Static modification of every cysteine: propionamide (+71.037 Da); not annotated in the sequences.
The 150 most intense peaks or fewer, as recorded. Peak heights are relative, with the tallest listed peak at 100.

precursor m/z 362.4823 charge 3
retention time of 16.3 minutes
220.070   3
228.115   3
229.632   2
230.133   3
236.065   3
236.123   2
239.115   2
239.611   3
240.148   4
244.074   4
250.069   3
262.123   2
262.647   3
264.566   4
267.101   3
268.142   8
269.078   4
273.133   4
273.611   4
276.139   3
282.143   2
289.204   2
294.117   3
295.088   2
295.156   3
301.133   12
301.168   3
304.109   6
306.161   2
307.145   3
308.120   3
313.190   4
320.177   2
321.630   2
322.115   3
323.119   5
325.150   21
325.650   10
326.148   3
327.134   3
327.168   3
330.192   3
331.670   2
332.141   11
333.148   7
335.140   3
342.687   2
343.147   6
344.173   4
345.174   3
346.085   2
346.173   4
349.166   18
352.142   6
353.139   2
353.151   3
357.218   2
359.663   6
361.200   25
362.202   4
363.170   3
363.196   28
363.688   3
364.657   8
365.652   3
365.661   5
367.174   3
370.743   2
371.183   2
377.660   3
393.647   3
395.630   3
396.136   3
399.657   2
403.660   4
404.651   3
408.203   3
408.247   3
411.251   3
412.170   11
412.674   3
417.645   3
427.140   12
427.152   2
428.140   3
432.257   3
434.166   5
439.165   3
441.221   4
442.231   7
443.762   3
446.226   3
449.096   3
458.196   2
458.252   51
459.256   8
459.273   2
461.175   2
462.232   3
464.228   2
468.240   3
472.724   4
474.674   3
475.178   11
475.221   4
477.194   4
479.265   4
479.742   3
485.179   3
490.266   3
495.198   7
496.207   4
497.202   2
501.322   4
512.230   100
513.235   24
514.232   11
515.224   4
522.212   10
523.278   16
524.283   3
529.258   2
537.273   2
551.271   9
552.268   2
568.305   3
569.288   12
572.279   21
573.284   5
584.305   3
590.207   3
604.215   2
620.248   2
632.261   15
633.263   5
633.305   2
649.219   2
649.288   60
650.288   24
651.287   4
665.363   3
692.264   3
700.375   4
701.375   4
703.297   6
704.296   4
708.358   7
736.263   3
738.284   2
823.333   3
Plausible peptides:
  FDCHYCR: 98%
Modifications: only the fixed ones | Chemical formula: C46H64N14O13S2 | Mass error: +2.9 ppm | Explained intensity: 38% | Species: Homo sapiens | Measured neutral mass: 1084.425 Da
Identified fragments: 325.15 = y4++ | 325.65 = y4++ iso1 | 332.14 = y2-NH3+ | 349.17 = y2+ | 403.66 = y5-NH3++ | 412.17 = y5++ | 412.67 = y5++ iso1 | 427.14 = int. DCH | 428.14 = int. DCH iso1 | 461.18 = y6-NH3++ | 475.18 = int. CHY | 495.20 = y3-NH3+ | 496.21 = y3-NH3+ iso1 | 512.23 = y3+ | 513.24 = y3+ iso1 | 590.21 = int. DCHY | 632.26 = y4-NH3+ | 633.26 = y4-NH3+ iso1 | 649.22 = int. CHYC | 649.29 = y4+ | 650.29 = y4+ iso1 | 651.29 = y4+ iso2 | 823.33 = y5+

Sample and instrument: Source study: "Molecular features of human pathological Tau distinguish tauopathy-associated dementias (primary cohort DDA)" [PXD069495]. Taxon: Homo sapiens. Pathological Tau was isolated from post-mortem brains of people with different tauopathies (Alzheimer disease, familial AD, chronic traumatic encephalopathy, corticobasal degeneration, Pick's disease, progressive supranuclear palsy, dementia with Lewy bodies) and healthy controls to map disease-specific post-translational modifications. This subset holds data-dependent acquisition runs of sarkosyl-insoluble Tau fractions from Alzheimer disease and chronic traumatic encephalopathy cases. Sample details: material: cerebral cortex; clinical group: chronic traumatic encephalopathy; extract: sarkosyl-insoluble fraction. Proteolytic enzyme: trypsin. The instrument in this experiment was timsTOF Pro.